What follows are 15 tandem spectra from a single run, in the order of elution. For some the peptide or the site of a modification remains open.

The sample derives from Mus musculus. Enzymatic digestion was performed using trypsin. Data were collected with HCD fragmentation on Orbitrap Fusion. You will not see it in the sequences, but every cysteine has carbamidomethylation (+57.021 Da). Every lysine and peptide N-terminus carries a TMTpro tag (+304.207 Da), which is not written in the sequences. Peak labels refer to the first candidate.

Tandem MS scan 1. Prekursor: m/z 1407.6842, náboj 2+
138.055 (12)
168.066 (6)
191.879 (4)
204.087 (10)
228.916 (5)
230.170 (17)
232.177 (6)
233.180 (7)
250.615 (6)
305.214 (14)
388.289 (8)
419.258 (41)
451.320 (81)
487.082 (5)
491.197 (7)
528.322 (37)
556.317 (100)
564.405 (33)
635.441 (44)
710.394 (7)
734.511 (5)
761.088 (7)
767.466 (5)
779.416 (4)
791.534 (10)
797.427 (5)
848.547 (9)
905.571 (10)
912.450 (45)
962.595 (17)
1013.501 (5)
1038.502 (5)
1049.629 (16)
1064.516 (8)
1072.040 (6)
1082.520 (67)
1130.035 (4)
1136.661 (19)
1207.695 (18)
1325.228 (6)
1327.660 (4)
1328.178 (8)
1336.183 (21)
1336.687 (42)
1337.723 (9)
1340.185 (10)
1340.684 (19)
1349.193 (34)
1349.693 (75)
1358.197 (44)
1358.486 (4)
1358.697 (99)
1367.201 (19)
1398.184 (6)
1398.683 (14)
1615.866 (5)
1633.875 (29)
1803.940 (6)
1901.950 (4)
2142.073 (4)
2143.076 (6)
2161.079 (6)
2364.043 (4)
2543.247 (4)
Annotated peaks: 451.320: y(1) +K, 564.405: y(2) +L, 635.441: y(3) +A, 734.511: y(4) +V, 791.534: y(5) +G, 848.547: y(6) +G, 905.571: y(7) +G, 962.595: y(8) +G, 1049.629: y(9) +S, 1136.661: y(10) +S, 1207.695: y(11) +A, 1633.875: y(15), 419.258: b(1) +N, 556.317: b(2) +H, 710.394: b(4) +PG, 797.427: b(5) +S, 912.450: b(6) +D, 1013.501: b(7) +T, 1615.866: y(15)-H2O, 1803.940: y(17)-H3PO4, 779.416: b(5)-H2O, 1082.520: b(8)-H3PO4, 528.322: a(2), 1358.197: precursor-H3PO4²⁺, 1398.184: precursor-H2O²⁺, 1398.683: precursor-NH3²⁺, 305.214: whole tag, 1358.697: precursor-H3PO4²⁺ isotope
Ranked matches:
* NHPGSDTS[Phospho]PEAEASSGGGGVALK picked at isotope +1	very strong

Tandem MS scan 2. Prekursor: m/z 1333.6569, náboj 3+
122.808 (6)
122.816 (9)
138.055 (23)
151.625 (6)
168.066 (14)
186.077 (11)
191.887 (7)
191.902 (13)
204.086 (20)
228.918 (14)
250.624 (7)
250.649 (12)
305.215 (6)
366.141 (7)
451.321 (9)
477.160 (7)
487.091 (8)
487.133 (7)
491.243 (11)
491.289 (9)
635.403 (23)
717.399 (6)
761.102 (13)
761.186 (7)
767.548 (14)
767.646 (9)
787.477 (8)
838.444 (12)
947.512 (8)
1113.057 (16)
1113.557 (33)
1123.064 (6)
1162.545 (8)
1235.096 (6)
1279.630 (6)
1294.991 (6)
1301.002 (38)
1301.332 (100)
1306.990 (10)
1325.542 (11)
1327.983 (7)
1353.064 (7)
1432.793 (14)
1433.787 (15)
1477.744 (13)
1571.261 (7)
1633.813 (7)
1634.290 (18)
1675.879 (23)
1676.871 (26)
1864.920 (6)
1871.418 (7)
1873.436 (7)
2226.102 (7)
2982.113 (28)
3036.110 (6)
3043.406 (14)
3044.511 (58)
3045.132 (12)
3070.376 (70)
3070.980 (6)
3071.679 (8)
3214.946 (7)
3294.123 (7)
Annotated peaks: 451.321: y(1) +K, 635.403: y(3) +PS, 787.477: b(5), 491.289: b(7)²⁺ +PP, 1432.793: b(12), 1675.879: b(15) +GAD, 838.444: b(15)²⁺, 947.512: y(7)-H3PO4, 1113.057: y(19)-H3PO4²⁺, 305.215: whole tag, 1113.557: y(19)-H3PO4²⁺ isotope, 1433.787: b(12) isotope, 1676.871: b(15) isotope
Ranked matches:
* ASAPRPPPAPADGADPAPVEESEARPDGEGS[Phospho]PSK picked at isotope +1	weak

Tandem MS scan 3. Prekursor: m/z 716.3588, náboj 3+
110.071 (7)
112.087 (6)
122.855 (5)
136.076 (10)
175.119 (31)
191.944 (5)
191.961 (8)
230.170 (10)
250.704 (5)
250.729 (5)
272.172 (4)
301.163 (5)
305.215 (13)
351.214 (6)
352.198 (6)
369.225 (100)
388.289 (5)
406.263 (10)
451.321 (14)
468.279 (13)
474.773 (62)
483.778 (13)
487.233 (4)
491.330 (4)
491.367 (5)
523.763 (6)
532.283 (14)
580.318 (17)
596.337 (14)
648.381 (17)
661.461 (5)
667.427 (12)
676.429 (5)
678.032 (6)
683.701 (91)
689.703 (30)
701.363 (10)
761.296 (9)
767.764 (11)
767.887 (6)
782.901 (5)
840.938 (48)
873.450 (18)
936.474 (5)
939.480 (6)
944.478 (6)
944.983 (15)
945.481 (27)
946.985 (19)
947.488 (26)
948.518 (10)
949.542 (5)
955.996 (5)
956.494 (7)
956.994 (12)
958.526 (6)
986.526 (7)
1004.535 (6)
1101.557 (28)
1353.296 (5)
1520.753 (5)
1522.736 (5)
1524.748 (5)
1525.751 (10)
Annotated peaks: 175.119: y(1) +R, 272.172: y(2) +P, 369.225: y(3) +P, 523.763: y(9)²⁺, 468.279: b(1) +Y, 596.337: b(2) +Q, 873.450: b(5) +YGG, 986.526: b(6) +L, 1101.557: b(7) +N[Deamidated], 351.214: y(3)-H2O, 352.198: y(3)-NH3, 648.381: y(6)-H2O, 474.773: y(9)-H3PO4²⁺, 532.283: y(10)-H3PO4²⁺, 840.938: b(13)-H3PO4²⁺, 683.701: precursor-H3PO4³⁺, 112.087: R-NH3 immonium, 136.076: Y immonium, 305.215: whole tag
Ranked matches:
* YQYGGLN[Deamidated]S[Phospho]GRPVTPPR	strong

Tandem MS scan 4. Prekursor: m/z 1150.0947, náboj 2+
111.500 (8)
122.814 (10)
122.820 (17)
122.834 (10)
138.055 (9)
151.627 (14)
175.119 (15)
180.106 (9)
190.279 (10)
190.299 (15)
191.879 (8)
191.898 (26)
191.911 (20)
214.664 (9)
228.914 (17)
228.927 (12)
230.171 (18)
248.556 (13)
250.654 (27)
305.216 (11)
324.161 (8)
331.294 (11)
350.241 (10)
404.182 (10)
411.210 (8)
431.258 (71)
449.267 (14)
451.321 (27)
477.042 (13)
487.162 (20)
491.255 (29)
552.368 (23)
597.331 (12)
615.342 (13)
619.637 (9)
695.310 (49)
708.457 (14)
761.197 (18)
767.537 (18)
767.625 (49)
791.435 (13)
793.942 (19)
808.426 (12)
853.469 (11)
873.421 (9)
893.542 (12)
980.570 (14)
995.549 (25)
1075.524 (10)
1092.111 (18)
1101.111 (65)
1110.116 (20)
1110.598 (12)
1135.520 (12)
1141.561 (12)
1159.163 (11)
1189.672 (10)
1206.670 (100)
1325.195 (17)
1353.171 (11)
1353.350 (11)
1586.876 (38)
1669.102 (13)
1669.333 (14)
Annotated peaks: 451.321: y(1) +K, 552.368: y(2) +T, 708.457: y(4) +GV, 893.542: y(6) +GQ, 980.570: y(7) +S, 1206.670: y(9) +PE, 1586.876: y(13), 793.942: y(13)²⁺, 431.258: b(2)-H3PO4, 615.342: b(4)-H3PO4, 695.310: b(4)-H2O, 995.549: b(8)-H3PO4, 1075.524: b(8)-H2O, 1101.111: precursor-H3PO4²⁺, 305.216: whole tag
Ranked matches:
* GS[Phospho]PSPPSVPESGQGVTK	strong
* GSPS[Phospho]PPSVPESGQGVTK	very weak
The peaks do not settle the modification site.

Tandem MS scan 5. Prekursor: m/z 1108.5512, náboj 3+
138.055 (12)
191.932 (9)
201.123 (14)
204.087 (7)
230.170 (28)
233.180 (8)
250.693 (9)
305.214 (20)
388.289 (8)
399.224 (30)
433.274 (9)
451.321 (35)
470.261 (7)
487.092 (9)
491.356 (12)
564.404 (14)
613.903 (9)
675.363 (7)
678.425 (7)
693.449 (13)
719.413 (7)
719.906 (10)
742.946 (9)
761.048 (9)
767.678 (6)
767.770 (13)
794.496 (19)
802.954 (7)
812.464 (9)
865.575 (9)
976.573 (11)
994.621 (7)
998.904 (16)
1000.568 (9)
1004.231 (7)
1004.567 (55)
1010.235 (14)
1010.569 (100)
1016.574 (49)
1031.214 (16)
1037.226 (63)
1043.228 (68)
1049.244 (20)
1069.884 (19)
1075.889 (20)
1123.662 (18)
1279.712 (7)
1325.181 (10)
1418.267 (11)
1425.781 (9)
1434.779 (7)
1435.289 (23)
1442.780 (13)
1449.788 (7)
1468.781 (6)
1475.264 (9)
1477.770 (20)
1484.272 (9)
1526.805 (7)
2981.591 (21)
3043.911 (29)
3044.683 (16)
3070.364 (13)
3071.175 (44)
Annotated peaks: 451.321: y(1) +K, 564.404: y(2) +L, 693.449: y(3) +E, 794.496: y(4) +T, 613.903: y(5)²⁺ +K, 678.425: y(6)²⁺ +E, 742.946: y(7)²⁺ +E, 433.274: b(1) +Q, 865.575: b(2) +K, 994.621: b(3) +E, 1123.662: b(4) +E, 1279.712: b(6)-H3PO4, 1075.889: precursor-H3PO4³⁺, 305.214: whole tag
Ranked matches:
* QKEESS[Phospho]QS[Phospho]S[Phospho]EEKTELK	weak
* QKEES[Phospho]SQS[Phospho]S[Phospho]EEKTELK	weak
* QKEES[Phospho]S[Phospho]QSS[Phospho]EEKTELK	very weak
* QKEES[Phospho]S[Phospho]QS[Phospho]SEEKTELK	very weak
The peaks do not settle the modification site.

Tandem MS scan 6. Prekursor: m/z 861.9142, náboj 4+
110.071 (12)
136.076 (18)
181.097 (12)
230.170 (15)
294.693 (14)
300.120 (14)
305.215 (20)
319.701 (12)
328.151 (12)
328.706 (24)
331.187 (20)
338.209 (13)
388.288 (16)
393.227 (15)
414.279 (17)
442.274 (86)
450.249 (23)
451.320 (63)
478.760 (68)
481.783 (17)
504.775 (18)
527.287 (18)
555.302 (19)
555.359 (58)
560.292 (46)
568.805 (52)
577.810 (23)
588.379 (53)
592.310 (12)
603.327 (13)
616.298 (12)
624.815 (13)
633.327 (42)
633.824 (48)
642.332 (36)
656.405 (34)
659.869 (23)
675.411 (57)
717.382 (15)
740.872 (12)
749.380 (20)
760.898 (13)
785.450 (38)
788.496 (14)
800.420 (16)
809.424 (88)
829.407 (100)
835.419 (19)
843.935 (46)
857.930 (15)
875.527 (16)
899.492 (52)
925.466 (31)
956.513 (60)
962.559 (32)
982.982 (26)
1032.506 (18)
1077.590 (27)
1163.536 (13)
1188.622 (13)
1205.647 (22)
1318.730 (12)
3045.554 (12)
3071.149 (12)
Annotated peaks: 451.320: y(1) +K, 588.379: y(2) +H, 294.693: y(2)²⁺, 675.411: y(3) +S, 338.209: y(3)²⁺, 788.496: y(4) +L, 875.527: y(5) +S, 962.559: y(6) +S, 481.783: y(6)²⁺, 1077.590: y(7) +D, 1205.647: y(8) +Q, 603.327: y(8)²⁺, 1318.730: y(9) +I, 659.869: y(9)²⁺, 717.382: y(10)²⁺ +D, 760.898: y(11)²⁺ +S, 809.424: y(12)²⁺ +P, 442.274: b(1) +H, 555.359: b(2) +I, 656.405: b(3) +T, 328.706: b(3)²⁺, 785.450: b(4) +E, 393.227: b(4)²⁺, 899.492: b(5) +N, 450.249: b(5)²⁺, 956.513: b(6) +G, 478.760: b(6)²⁺, 527.287: b(7)²⁺ +P, 577.810: b(8)²⁺ +T, 642.332: b(9)²⁺ +E, 749.380: b(11)²⁺ +VD, 1188.622: y(8)-NH3, 800.420: y(12)-H2O²⁺, 843.935: y(13)-H3PO4²⁺, 925.466: y(14)-H3PO4²⁺, 982.982: y(15)-H3PO4²⁺, 1032.506: y(16)-H3PO4²⁺, 319.701: b(3)-H2O²⁺, 568.805: b(8)-H2O²⁺, 633.327: b(9)-H2O²⁺, 633.824: b(9)-NH3²⁺, 740.872: b(11)-NH3²⁺, 414.279: a(1), 300.120: int PSD, 328.151: int PTE, 110.071: H immonium, 136.076: Y immonium, 305.215: whole tag
Ranked matches:
* HITENGPTEVDYS[Phospho]PSDIQDSSLSHK	very strong

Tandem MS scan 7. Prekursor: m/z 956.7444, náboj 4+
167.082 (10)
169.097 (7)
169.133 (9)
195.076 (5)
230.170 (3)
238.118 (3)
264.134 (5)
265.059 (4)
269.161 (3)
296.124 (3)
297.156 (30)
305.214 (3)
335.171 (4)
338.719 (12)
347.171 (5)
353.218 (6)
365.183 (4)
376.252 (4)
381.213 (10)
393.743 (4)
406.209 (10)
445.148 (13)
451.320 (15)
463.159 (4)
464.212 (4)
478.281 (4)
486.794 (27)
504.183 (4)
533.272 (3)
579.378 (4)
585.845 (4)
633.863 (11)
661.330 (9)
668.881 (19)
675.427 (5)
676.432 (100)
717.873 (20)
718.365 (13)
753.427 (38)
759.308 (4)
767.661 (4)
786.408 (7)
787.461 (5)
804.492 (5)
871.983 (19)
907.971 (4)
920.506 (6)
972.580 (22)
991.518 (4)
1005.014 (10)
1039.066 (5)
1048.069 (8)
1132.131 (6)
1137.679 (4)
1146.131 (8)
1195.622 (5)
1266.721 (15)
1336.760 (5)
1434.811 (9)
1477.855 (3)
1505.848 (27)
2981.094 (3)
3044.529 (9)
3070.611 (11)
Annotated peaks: 451.320: y(1) +K, 579.378: y(2) +Q, 676.432: y(3) +P, 338.719: y(3)²⁺, 804.492: y(4) +Q, 972.580: y(6) +PA, 486.794: y(6)²⁺, 585.845: y(8)²⁺ +PT, 717.873: y(10)²⁺ +PS[Phospho], 907.971: y(14)²⁺, 376.252: b(1) +A, 1137.679: b(5), 1266.721: b(6) +E, 633.863: b(6)²⁺, 1434.811: b(8) +PA, 1505.848: b(9) +A, 753.427: b(9)²⁺, 1005.014: b(14)²⁺, 787.461: y(4)-NH3, 478.281: y(6)-NH3²⁺, 1336.760: y(10)-H3PO4, 668.881: y(10)-H3PO4²⁺, 871.983: b(12)-H3PO4²⁺, 920.506: b(13)-H3PO4²⁺, 1048.069: b(16)-H3PO4²⁺, 1146.131: b(18)-H3PO4²⁺, 1477.855: a(9), 169.097: int PA, 265.059: int S[Phospho]P, 297.156: int PAQ, 381.213: int PSPV, 463.159: int PS[Phospho]PT, 504.183: int PAS[Phospho]PA, 305.214: whole tag
Ranked matches:
* AAEEKEPAAPAS[Phospho]PAPSPVPS[Phospho]PTPAQPQK picked at isotope +1	strong
* AAEEKEPAAPAS[Phospho]PAPSPVPSPT[Phospho]PAQPQK picked at isotope +1	very weak
The peaks do not settle the modification site.

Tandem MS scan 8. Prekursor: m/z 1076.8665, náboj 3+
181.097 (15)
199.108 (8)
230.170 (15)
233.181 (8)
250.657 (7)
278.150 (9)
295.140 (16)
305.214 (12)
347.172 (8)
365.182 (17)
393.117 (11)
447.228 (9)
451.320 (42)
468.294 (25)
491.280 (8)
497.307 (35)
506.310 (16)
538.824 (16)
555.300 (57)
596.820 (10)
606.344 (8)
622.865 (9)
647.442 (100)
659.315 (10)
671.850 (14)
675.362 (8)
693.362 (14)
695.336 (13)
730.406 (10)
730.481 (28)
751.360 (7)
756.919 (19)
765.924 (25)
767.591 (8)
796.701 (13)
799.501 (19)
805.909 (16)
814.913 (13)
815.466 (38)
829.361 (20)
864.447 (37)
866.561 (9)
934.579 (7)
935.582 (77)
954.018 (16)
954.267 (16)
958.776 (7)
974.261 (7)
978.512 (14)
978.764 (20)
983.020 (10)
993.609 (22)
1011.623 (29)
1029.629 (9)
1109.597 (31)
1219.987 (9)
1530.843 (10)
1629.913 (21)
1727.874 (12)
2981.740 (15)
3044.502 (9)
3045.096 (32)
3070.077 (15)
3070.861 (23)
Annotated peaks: 451.320: y(1) +K, 647.442: y(3) +PV, 1109.597: y(7), 555.300: y(7)²⁺, 751.360: y(10)²⁺ +PNT[Phospho], 866.561: b(2) +EK, 671.850: b(6)²⁺, 814.913: b(9)²⁺ +QSA, 1727.874: b(10) +V, 864.447: b(10)²⁺, 730.481: y(4)-H3PO4, 1011.623: y(7)-H3PO4, 506.310: y(7)-H3PO4²⁺, 596.820: y(8)-H3PO4²⁺, 935.582: b(3)-H3PO4, 468.294: b(3)-H3PO4²⁺, 622.865: b(6)-H3PO4²⁺, 730.406: b(8)-H3PO4²⁺, 1530.843: b(9)-H3PO4, 765.924: b(9)-H3PO4²⁺, 805.909: b(9)-H2O²⁺, 1629.913: b(10)-H3PO4, 815.466: b(10)-H3PO4²⁺, 393.117: int PNT[Phospho], 305.214: whole tag
Ranked matches:
* EKS[Phospho]PPDQSAVPNT[Phospho]PPST[Phospho]PVK	strong
* EKS[Phospho]PPDQSAVPNT[Phospho]PPS[Phospho]TPVK	very weak
The peaks do not settle the modification site.

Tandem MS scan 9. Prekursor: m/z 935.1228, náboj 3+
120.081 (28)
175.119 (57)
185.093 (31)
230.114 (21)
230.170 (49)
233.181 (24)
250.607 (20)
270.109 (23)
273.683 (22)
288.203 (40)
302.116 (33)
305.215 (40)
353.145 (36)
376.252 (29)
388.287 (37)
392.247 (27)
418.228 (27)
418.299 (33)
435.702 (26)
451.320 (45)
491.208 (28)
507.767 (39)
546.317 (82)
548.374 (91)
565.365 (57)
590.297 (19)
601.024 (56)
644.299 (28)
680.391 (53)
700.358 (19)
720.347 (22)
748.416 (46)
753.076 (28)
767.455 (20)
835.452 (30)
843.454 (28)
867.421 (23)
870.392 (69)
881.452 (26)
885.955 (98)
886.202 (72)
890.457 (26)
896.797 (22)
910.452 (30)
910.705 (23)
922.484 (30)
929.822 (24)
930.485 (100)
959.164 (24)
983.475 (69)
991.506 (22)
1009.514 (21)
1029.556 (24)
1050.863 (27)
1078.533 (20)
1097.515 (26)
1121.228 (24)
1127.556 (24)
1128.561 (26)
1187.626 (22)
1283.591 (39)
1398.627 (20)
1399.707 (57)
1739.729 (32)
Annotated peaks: 451.320: y(1) +K, 565.365: y(2) +N, 680.391: y(3) +D, 843.454: y(4) +Y, 930.485: y(5) +S, 1029.556: y(6) +V, 1187.626: y(8) +GT, 1399.707: y(10) +PD, 700.358: y(10)²⁺, 376.252: b(1) +A, 644.299: b(3) +ST[Phospho], 870.392: b(5) +PE, 983.475: b(6) +I, 546.317: b(3)-H3PO4, 270.109: int PDG, 305.215: whole tag
Ranked matches:
* AST[Phospho]PEIM[Oxidation]ATTPDGTVSYDNK picked at isotope +1	moderate
* AS[Phospho]TPEIM[Oxidation]ATTPDGTVSYDNK picked at isotope +1	very weak
The peaks do not settle the modification site.

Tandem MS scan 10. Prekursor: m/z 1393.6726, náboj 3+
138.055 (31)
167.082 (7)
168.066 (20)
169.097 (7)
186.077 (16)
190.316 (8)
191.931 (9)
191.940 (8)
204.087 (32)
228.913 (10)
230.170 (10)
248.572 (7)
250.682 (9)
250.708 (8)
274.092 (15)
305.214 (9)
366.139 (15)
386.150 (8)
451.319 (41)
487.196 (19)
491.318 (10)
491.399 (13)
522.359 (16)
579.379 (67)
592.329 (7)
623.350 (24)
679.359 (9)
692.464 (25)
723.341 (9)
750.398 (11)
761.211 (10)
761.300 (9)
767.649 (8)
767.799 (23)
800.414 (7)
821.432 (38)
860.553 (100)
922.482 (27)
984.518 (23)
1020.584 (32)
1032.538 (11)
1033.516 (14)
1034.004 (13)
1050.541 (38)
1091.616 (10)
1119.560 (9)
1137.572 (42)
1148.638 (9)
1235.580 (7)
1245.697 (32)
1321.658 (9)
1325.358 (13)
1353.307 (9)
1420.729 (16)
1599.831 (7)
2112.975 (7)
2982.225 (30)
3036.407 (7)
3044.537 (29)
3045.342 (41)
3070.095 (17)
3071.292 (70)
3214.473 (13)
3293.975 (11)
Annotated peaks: 451.319: y(1) +K, 522.359: y(2) +A, 579.379: y(3) +G, 692.464: y(4) +L, 860.553: y(6) +PA, 1020.584: y(7) +C, 1091.616: y(8) +A, 1148.638: y(9) +G, 1245.697: y(10) +P, 623.350: y(10)²⁺, 1033.516: y(20)²⁺, 592.329: b(3) +AES, 679.359: b(4) +S, 750.398: b(5) +A, 821.432: b(6) +A, 922.482: b(7) +T, 1050.541: b(8) +Q, 1137.572: b(9) +S, 1321.658: b(11) +PS, 1420.729: b(12) +V, 2112.975: b(20), 1599.831: y(16)-H3PO4, 800.414: y(16)-H3PO4²⁺, 984.518: y(20)-H3PO4²⁺, 1032.538: b(8)-H2O, 1119.560: b(9)-H2O, 169.097: int PA, 386.150: int PGAC, 305.214: whole tag
Ranked matches:
* AESSAATQSPSVSSSSSGAEPSALGGGGGS[Phospho]PGACPALGAK picked at isotope +1	strong

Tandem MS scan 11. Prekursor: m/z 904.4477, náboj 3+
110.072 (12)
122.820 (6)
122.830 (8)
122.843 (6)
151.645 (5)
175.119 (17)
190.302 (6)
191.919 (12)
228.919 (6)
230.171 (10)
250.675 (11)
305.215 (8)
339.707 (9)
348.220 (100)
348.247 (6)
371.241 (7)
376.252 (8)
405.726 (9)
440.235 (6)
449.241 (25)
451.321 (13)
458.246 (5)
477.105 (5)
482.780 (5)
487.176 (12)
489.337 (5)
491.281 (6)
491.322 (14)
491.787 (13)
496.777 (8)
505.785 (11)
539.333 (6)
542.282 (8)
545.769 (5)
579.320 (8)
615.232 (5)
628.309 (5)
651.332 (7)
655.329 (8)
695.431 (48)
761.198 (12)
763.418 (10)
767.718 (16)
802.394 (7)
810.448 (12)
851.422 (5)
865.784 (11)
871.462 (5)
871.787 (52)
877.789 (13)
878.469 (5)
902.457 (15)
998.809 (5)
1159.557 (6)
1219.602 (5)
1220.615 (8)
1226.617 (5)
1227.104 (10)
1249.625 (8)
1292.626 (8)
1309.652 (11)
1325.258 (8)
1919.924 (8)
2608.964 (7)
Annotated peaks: 175.119: y(1) +R, 371.241: y(3) +PV, 695.431: y(6) +PAR, 348.220: y(6)²⁺, 376.252: b(1) +A, 489.337: b(2) +L, 628.309: b(8)²⁺, 339.707: y(6)-NH3²⁺, 449.241: b(6)-H3PO4²⁺, 505.785: b(7)-H3PO4²⁺, 545.769: b(7)-H2O²⁺, 579.320: b(8)-H3PO4²⁺, 871.462: precursor-H3PO4³⁺, 110.072: H immonium, 305.215: whole tag
Ranked matches:
* ALS[Phospho]HDSIFFPESGQDPARPVR picked at isotope +1	weak
* ALSHDS[Phospho]IFFPESGQDPARPVR picked at isotope +1	very weak
The peaks do not settle the modification site.

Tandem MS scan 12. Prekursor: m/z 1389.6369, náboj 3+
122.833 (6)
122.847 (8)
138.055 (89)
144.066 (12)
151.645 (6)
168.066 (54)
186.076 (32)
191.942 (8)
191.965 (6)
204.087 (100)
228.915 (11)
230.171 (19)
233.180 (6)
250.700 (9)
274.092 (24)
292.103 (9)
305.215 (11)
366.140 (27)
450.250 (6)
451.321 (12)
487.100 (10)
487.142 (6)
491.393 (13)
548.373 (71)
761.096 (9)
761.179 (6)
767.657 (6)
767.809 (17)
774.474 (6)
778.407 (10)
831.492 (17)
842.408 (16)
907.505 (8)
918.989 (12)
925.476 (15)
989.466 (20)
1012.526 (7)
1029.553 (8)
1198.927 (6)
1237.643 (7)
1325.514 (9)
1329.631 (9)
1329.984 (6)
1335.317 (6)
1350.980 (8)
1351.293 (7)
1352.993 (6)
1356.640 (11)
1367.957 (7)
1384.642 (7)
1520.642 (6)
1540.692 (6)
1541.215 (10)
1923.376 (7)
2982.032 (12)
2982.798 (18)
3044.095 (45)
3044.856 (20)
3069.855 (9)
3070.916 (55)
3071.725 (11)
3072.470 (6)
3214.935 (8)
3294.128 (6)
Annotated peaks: 451.321: y(1) +K, 548.373: y(2) +P, 774.474: y(4) +PE, 831.492: y(5) +G, 1540.692: y(22)²⁺, 842.408: b(4), 989.466: b(5) +F, 1029.553: y(7)-H3PO4, 918.989: y(11)-H3PO4²⁺, 1384.642: y(20)-H3PO4²⁺, 778.407: b(4)-CH4SO, 925.476: b(5)-CH4SO, 1356.640: precursor-H3PO4³⁺, 305.215: whole tag
Ranked matches:
* M[Oxidation]NEFFPVDDNNEGTDADMKEDS[Phospho]EGPEPK picked at isotope +1	strong

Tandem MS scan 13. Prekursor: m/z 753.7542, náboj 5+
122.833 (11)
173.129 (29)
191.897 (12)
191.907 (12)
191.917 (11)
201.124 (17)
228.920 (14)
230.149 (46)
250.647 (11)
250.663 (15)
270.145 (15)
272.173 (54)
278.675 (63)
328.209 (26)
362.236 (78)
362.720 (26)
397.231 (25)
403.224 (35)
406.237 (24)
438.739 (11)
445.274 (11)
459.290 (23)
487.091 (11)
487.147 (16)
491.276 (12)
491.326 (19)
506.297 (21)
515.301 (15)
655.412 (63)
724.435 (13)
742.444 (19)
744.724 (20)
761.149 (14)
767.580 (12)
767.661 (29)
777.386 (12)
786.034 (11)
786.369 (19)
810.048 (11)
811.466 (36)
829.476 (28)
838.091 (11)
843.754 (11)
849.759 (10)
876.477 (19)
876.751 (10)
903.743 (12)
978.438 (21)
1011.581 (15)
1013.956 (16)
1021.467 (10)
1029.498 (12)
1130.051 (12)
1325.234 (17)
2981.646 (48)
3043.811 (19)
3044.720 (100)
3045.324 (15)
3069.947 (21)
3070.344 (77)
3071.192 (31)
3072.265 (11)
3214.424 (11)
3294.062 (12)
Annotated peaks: none made
Ranked matches: no confident match

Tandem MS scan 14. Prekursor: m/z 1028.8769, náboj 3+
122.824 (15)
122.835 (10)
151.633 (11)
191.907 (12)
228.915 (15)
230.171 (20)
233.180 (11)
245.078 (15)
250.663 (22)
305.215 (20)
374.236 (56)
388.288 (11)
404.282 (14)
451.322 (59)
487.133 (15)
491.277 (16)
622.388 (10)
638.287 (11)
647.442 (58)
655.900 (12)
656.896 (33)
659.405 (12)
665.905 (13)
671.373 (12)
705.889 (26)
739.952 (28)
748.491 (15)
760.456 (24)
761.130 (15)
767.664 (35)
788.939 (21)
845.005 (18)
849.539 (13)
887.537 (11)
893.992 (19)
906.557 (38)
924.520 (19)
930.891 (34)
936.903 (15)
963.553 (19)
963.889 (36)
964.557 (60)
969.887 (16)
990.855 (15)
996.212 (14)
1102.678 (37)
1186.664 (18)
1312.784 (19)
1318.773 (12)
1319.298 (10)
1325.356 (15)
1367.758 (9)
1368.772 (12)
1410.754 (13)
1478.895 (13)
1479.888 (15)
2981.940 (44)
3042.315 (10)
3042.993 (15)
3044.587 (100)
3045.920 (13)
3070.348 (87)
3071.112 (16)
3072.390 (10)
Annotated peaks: 451.322: y(1) +K, 647.442: y(3) +PV, 748.491: y(4) +T, 849.539: y(5) +T, 906.557: y(6) +G, 1102.678: y(8) +PV, 788.939: y(12)²⁺, 1186.664: y(16)²⁺, 671.373: b(7)²⁺, 1478.895: y(12)-H3PO4, 739.952: y(12)-H3PO4²⁺, 638.287: b(3)-H2O, 622.388: b(7)-H3PO4²⁺, 1410.754: b(8)-H3PO4, 705.889: b(8)-H3PO4²⁺, 996.212: precursor-H3PO4³⁺, 305.215: whole tag, 1479.888: y(12)-H3PO4 isotope
Ranked matches:
* S[Phospho]PSGPVKS[Phospho]PPLS[Phospho]PVGTTPVK	strong

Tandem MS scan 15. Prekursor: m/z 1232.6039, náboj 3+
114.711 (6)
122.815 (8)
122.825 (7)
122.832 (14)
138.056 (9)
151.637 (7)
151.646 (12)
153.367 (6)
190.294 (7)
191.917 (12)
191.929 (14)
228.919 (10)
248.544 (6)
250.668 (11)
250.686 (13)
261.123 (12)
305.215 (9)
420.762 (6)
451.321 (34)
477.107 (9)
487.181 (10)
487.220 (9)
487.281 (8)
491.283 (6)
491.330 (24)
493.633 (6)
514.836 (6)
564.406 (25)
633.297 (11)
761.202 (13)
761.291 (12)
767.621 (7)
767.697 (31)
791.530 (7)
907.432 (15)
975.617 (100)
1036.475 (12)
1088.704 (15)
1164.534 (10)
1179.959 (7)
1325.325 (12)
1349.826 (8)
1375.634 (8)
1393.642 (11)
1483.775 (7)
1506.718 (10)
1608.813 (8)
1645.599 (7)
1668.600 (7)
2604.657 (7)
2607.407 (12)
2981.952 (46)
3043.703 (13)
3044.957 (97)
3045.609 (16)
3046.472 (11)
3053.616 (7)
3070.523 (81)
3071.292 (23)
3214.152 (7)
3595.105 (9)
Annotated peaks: 451.321: y(1) +K, 564.406: y(2) +L, 791.530: y(4) +NL, 975.617: y(6) +PS, 1088.704: y(7) +L, 907.432: b(5), 1036.475: b(6) +E, 1164.534: b(7) +Q, 1393.642: b(9) +TQ, 1506.718: b(10) +L, 1375.634: b(9)-H2O, 305.215: whole tag
Ranked matches:
* ETENEEQTQLTQNAVSCPY[Phospho]LPSNLLK picked at isotope +1	very weak
* ETENEEQTQLTQNAVS[Phospho]CPYLPSNLLK picked at isotope +1	very weak
* ETENEEQTQLT[Phospho]QNAVSCPYLPSNLLK picked at isotope +1	very weak
* ETENEEQTQLT[Phospho]QN[Deamidated]AVSCPYLPSNLLK	very weak